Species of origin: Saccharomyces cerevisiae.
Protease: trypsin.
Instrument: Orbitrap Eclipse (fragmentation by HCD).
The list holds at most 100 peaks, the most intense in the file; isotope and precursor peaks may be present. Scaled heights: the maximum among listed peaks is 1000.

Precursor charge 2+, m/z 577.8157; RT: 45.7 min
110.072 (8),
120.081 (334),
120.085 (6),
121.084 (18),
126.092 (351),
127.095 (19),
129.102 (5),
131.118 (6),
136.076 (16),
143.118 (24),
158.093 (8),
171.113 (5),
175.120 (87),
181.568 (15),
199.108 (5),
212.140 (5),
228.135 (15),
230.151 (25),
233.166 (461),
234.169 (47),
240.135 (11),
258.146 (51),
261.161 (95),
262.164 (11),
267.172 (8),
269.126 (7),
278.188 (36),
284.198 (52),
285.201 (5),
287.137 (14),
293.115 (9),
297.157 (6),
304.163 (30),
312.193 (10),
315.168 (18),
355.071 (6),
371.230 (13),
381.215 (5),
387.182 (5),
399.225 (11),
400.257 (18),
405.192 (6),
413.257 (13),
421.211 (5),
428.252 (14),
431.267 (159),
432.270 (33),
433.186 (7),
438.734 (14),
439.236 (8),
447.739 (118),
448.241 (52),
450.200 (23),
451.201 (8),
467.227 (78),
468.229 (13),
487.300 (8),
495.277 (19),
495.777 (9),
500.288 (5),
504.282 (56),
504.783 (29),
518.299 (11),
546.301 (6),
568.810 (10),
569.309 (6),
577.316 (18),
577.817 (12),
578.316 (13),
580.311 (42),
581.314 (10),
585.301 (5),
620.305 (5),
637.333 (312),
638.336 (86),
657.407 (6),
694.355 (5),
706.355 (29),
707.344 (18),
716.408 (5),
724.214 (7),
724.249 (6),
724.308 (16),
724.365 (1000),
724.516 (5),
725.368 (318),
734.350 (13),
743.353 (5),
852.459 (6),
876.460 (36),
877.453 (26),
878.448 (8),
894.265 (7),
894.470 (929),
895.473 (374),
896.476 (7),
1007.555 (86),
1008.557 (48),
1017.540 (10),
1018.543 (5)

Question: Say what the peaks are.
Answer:
| m/z | ion |
|---|---|
| 175.120 | y1 |
| 304.163 | y2 |
| 467.227 | y3 |
| 580.311 | y4 |
| 637.333 | y5 |
| 724.365 | y6 |
| 894.470 | y7 |
| 447.739 | y7²⁺ |
| 1007.555 | y8 |
| 504.282 | y8²⁺ |
| 261.161 | b2 |
| 431.267 | b3 |
| 518.299 | b4 |
| 158.093 | y1-NH3 |
| 287.137 | y2-NH3 |
| 450.200 | y3-NH3 |
| 620.305 | y5-NH3 |
| 706.355 | y6-H2O |
| 707.344 | y6-NH3 |
| 876.460 | y7-H2O |
| 877.453 | y7-NH3 |
| 438.734 | y7-H2O²⁺ |
| 495.277 | y8-H2O²⁺ |
| 413.257 | b3-H2O |
| 500.288 | b4-H2O |
| 233.166 | a2 |
| 568.810 | p-H2O²⁺ |
| 577.817 | p²⁺ |
| 171.113 | int GL |
| 230.151 | int K[Acetyl]S-CO |
| 240.135 | int K[Acetyl]S-H2O |
| 258.146 | int K[Acetyl]S |
| 284.198 | int LK[Acetyl] |
| 293.115 | int YE |
| 297.157 | int K[Acetyl]SG-H2O |
| 315.168 | int K[Acetyl]SG |
| 371.230 | int LK[Acetyl]S |
| 421.211 | int SGLY |
| 428.252 | int LK[Acetyl]SG |
| 120.081 | immonium F |
| 126.092 | immonium K(ac)-NH3 |
| 136.076 | immonium Y |
| 143.118 | immonium K(ac) |
| 121.084 | immonium F M+1 |
| 127.095 | immonium K(ac)-NH3 M+1 |
| 234.169 | a2 M+1 |
| 262.164 | b2 M+1 |
| 285.201 | int LK[Acetyl] M+1 |
| 432.270 | b3 M+1 |
| 439.236 | y7-H2O²⁺ M+1 |
| 448.241 | y7²⁺ M+1 |
| 451.201 | y3-NH3 M+1 |
| 468.229 | y3 M+1 |
| 495.777 | y8-H2O²⁺ M+1 |
| 504.783 | y8²⁺ M+1 |
| 569.309 | p-H2O²⁺ M+1 |
| 578.316 | p²⁺ M+1 |
| 581.314 | y4 M+1 |
| 638.336 | y5 M+1 |
| 725.368 | y6 M+1 |
| 895.473 | y7 M+1 |
| 896.476 | y7 M+2 |
| 1008.557 | y8 M+1 |

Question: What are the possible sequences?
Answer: FLK[Acetyl]SGLYER
Confidence in the match: 99%

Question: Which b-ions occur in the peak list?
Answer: b2, b3 and b4.

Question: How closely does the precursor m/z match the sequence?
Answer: The error is +3.2 ppm, given a calculated m/z of 577.8139.

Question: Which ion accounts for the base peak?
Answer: m/z 724.365 is identified as y6, representing the last 6 residues (SGLYER), charge 1+.